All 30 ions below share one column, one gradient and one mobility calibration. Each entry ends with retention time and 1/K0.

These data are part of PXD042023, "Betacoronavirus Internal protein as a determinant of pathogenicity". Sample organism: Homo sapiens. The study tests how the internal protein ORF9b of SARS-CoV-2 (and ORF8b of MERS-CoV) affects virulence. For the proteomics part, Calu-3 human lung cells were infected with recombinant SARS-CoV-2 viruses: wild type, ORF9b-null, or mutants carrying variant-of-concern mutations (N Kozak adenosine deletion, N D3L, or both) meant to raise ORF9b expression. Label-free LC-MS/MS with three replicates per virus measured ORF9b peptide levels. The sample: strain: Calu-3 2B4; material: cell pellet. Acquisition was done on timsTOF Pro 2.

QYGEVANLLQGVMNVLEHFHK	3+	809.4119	57.2	1.008
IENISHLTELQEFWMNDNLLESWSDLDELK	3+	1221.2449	57.0	1.151
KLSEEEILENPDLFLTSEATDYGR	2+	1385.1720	48.1	1.366
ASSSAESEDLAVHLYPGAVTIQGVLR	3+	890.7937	46.2	1.172
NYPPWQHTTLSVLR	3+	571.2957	37.2	0.795
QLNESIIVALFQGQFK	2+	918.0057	54.3	1.238
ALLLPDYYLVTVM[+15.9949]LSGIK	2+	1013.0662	55.4	1.273
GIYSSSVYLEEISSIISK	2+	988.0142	53.0	1.275
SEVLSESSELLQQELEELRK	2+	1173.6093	48.3	1.357
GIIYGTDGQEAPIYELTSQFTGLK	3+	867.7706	53.5	1.086
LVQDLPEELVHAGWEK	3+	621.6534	43.3	0.890
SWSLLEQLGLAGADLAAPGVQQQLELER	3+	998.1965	56.3	1.129
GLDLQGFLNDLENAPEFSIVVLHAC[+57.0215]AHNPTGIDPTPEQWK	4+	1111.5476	57.1	1.187
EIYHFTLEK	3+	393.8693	29.5	0.747
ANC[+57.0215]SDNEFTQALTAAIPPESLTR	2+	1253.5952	47.8	1.332
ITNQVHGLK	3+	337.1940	11.1	0.663
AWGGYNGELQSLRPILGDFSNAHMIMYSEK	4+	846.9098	49.6	1.093
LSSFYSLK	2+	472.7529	30.8	0.817
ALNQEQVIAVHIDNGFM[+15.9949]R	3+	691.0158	37.8	0.985
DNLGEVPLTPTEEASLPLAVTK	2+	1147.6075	48.1	1.266
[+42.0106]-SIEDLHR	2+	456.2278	12.6	0.800
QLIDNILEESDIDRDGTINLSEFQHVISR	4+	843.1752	51.2	1.062
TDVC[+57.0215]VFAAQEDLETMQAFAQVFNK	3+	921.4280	56.3	1.086
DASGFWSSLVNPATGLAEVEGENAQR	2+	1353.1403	53.6	1.346
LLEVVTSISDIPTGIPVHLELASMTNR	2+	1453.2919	53.1	1.506
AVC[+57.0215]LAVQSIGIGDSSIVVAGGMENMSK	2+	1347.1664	48.9	1.364
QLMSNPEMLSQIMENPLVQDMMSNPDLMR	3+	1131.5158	58.1	1.079
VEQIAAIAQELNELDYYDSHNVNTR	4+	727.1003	48.6	0.971
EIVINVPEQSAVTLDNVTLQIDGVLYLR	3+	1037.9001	58.5	1.072
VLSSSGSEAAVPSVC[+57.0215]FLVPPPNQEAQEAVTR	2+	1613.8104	46.3	1.494